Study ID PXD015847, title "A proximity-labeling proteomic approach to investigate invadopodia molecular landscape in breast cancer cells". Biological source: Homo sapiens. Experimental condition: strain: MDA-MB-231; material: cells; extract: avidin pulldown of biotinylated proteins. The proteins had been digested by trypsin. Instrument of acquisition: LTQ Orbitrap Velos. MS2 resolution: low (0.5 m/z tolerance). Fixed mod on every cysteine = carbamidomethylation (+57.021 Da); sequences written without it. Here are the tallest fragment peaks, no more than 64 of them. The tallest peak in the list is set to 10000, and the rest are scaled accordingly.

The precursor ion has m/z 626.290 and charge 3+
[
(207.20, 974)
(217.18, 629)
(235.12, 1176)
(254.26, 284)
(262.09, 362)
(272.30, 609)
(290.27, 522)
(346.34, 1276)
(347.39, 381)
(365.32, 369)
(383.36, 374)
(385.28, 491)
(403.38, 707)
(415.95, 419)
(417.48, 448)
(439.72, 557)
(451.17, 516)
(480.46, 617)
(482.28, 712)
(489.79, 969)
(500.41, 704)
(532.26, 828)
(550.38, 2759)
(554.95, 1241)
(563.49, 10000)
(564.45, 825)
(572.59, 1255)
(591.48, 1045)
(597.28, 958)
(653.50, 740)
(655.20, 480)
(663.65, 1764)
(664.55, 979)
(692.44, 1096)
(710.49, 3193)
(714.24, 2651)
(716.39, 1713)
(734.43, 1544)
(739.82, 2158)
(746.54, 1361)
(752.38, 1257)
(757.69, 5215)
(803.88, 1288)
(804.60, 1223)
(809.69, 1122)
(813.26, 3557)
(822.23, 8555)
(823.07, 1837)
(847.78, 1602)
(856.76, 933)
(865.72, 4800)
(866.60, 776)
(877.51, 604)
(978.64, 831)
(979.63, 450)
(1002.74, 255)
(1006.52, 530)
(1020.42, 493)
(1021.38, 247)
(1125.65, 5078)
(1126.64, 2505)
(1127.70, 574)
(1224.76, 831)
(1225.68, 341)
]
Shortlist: no reliable match